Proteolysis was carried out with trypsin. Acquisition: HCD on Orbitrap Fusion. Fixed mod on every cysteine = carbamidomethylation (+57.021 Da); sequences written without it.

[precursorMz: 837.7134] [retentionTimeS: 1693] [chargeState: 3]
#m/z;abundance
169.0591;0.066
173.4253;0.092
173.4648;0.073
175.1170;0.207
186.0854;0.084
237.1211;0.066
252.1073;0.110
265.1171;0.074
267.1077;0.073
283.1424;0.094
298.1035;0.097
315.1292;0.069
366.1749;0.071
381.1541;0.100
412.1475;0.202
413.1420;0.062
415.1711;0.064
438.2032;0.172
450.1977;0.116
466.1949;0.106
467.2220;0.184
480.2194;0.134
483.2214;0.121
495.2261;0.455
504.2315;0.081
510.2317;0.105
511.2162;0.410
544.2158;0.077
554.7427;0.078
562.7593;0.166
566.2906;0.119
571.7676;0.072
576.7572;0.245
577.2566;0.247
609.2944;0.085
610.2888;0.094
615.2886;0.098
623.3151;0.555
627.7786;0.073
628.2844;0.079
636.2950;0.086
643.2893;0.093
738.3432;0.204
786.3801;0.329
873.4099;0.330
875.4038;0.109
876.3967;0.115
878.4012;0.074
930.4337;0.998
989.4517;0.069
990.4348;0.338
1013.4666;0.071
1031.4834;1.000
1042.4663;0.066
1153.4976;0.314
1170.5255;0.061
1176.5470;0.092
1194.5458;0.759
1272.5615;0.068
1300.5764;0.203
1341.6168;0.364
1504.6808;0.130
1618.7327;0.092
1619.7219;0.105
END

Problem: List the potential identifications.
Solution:
* QGENVVEHNYFYTGSYGVYER (0.99)

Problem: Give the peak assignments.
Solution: y1+ +R = 175.1170, y3+ +YE = 467.2220, y4+ +V = 566.2906, y5+ +G = 623.3151, y6+ +Y = 786.3801, y7+ +S = 873.4099, y8+ +G = 930.4337, y9+ +T = 1031.4834, y10+ +Y = 1194.5458, y11+ +F = 1341.6168, y12+ +Y = 1504.6808, y13+ +N = 1618.7327, y14++ +H = 878.4012, b2+ +QG = 186.0854, b3+ +E = 315.1292, b9++ = 504.2315, b10+ +Y = 1170.5255, y3-NH3+ = 450.1977, y9-H2O+ = 1013.4666, y10-H2O+ = 1176.5470, b2-NH3+ = 169.0591, b3-NH3+ = 298.1035, b4-NH3+ = 412.1475, b5-H2O+ = 510.2317, b5-NH3+ = 511.2162, b6-H2O+ = 609.2944, b6-NH3+ = 610.2888, b7-H2O+ = 738.3432, b8-H2O+ = 875.4038, b8-NH3+ = 876.3967, b8-H2O++ = 438.2032, b9-H2O+ = 989.4517, b9-NH3+ = 990.4348, b9-H2O++ = 495.2261, b10-NH3+ = 1153.4976, b10-H2O++ = 576.7572, b10-NH3++ = 577.2566, b11-NH3+ = 1300.5764, int(HN) = 252.1073, int(YT) = 265.1171, int(EH) = 267.1077, int(VEH) = 366.1749, int(EHN) = 381.1541, int(HNY) = 415.1711, int(VEHN) = 480.2194, int(YGVY) = 483.2214, int(EHNY) = 544.2158